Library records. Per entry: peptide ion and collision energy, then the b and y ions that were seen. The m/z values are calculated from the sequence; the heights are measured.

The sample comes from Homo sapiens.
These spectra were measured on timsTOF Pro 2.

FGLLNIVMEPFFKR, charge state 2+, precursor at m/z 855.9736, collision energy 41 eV
mz 658.392, ab 100, annotation b(6) | mz 694.404, ab 15, annotation y(5) | mz 954.487, ab 65, annotation y(7) | mz 1053.555, ab 64, annotation y(8)
mz 1166.639, ab 18, annotation y(9) | mz 1563.872, ab 67, annotation y(13)

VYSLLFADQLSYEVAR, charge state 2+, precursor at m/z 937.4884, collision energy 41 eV
mz 263.139, ab 92, annotation b(2) | mz 350.171, ab 29, annotation b(3) | mz 463.255, ab 11, annotation b(4) | mz 474.267, ab 100, annotation y(4)
mz 576.339, ab 13, annotation b(5) | mz 723.408, ab 36, annotation b(6) | mz 724.362, ab 46, annotation y(6) | mz 794.445, ab 48, annotation b(7)
mz 837.446, ab 88, annotation y(7) | mz 909.472, ab 12, annotation b(8) | mz 965.505, ab 26, annotation y(8) | mz 1080.532, ab 12, annotation y(9)
mz 1150.614, ab 12, annotation b(10) | mz 1151.569, ab 40, annotation y(10) | mz 1237.646, ab 11, annotation b(11) | mz 1298.638, ab 64, annotation y(11)
mz 1411.722, ab 12, annotation y(12) | mz 1611.838, ab 42, annotation y(14)

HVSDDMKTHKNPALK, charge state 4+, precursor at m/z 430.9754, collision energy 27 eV
mz 237.135, ab 100, annotation b(2) | mz 260.197, ab 33, annotation y(2) | mz 324.167, ab 29, annotation b(3) | mz 331.234, ab 63, annotation y(3)
mz 404.245, ab 16, annotation y(7)++ | mz 428.287, ab 78, annotation y(4) | mz 439.194, ab 50, annotation b(4) | mz 454.769, ab 25, annotation y(8)++
mz 518.817, ab 21, annotation y(9)++ | mz 526.235, ab 32, annotation b(9)++ | mz 542.330, ab 8, annotation y(5) | mz 554.221, ab 15, annotation b(5)
mz 584.337, ab 53, annotation y(10)++ | mz 590.282, ab 9, annotation b(10)++ | mz 647.304, ab 18, annotation b(11)++ | mz 670.425, ab 18, annotation y(6)
mz 685.261, ab 17, annotation b(6) | mz 807.484, ab 7, annotation y(7) | mz 914.404, ab 38, annotation b(8) | mz 1036.626, ab 20, annotation y(9)

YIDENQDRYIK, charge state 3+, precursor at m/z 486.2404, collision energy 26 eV
mz 392.182, ab 35, annotation b(3) | mz 533.270, ab 52, annotation y(8)++ | mz 579.361, ab 53, annotation y(4) | mz 590.783, ab 93, annotation y(9)++
mz 647.325, ab 79, annotation y(10)++ | mz 694.388, ab 16, annotation y(5) | mz 822.447, ab 68, annotation y(6) | mz 936.490, ab 100, annotation y(7)

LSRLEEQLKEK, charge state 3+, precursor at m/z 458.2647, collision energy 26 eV
mz 276.155, ab 100, annotation y(2) | mz 357.224, ab 33, annotation b(3) | mz 404.250, ab 53, annotation y(3) | mz 428.730, ab 33, annotation b(7)++
mz 452.243, ab 12, annotation y(7)++ | mz 470.309, ab 20, annotation b(4) | mz 485.272, ab 72, annotation b(8)++ | mz 508.785, ab 19, annotation y(8)++
mz 517.334, ab 46, annotation y(4) | mz 586.835, ab 21, annotation y(9)++ | mz 599.351, ab 63, annotation b(5) | mz 613.841, ab 83, annotation b(10)++
mz 630.351, ab 50, annotation y(10)++ | mz 645.393, ab 31, annotation y(5) | mz 728.394, ab 33, annotation b(6) | mz 774.436, ab 28, annotation y(6)
mz 856.452, ab 72, annotation b(7) | mz 969.536, ab 37, annotation b(8) | mz 1016.562, ab 7, annotation y(8) | mz 1097.631, ab 6, annotation b(9)

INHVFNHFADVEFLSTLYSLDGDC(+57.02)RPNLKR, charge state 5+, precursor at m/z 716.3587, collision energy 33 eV
mz 303.214, ab 4, annotation y(2) | mz 365.193, ab 20, annotation b(3) | mz 464.262, ab 8, annotation b(4) | mz 472.266, ab 100, annotation y(7)++
mz 505.254, ab 27, annotation b(8)++ | mz 529.780, ab 20, annotation y(8)++ | mz 540.772, ab 24, annotation b(9)++ | mz 558.291, ab 28, annotation y(9)++
mz 598.286, ab 71, annotation b(10)++ | mz 615.804, ab 55, annotation y(10)++ | mz 627.394, ab 22, annotation y(5) | mz 647.820, ab 4, annotation b(11)++
mz 672.346, ab 9, annotation y(11)++ | mz 712.341, ab 48, annotation b(12)++ | mz 715.862, ab 10, annotation y(12)++ | mz 725.373, ab 9, annotation b(6)
mz 785.875, ab 64, annotation b(13)++ | mz 797.394, ab 27, annotation y(13)++ | mz 842.418, ab 9, annotation b(14)++ | mz 853.936, ab 27, annotation y(14)++
mz 862.432, ab 15, annotation b(7) | mz 885.934, ab 16, annotation b(15)++ | mz 904.460, ab 16, annotation y(15)++ | mz 936.457, ab 18, annotation b(16)++
mz 943.525, ab 14, annotation y(7) | mz 947.976, ab 12, annotation y(16)++ | mz 992.999, ab 12, annotation b(17)++ | mz 1004.518, ab 19, annotation y(17)++
mz 1078.052, ab 9, annotation y(18)++ | mz 1294.633, ab 5, annotation b(11) | mz 1423.675, ab 9, annotation b(12)

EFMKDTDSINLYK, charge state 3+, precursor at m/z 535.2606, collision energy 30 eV
mz 310.176, ab 100, annotation y(2) | mz 369.213, ab 85, annotation y(6)++ | mz 423.260, ab 55, annotation y(3) | mz 534.764, ab 80, annotation y(9)++
mz 537.303, ab 82, annotation y(4) | mz 591.261, ab 15, annotation b(10)++ | mz 647.803, ab 67, annotation b(11)++ | mz 650.387, ab 83, annotation y(5)
mz 651.281, ab 15, annotation b(5) | mz 664.332, ab 39, annotation y(11)++ | mz 737.419, ab 36, annotation y(6) | mz 953.494, ab 15, annotation y(8)
mz 1068.521, ab 76, annotation y(9)

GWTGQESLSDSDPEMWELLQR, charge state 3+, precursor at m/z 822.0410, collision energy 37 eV
mz 303.178, ab 66, annotation y(2) | mz 345.156, ab 28, annotation b(3) | mz 402.177, ab 57, annotation b(4) | mz 416.262, ab 72, annotation y(3)
mz 529.346, ab 76, annotation y(4) | mz 601.305, ab 100, annotation y(9)++ | mz 658.388, ab 57, annotation y(5) | mz 659.278, ab 13, annotation b(6)
mz 746.310, ab 14, annotation b(7) | mz 844.468, ab 81, annotation y(6) | mz 859.394, ab 28, annotation b(8) | mz 946.427, ab 12, annotation b(9)
mz 975.508, ab 54, annotation y(7) | mz 1061.453, ab 45, annotation b(10) | mz 1104.551, ab 25, annotation y(8) | mz 1201.603, ab 12, annotation y(9)
mz 1263.512, ab 31, annotation b(12)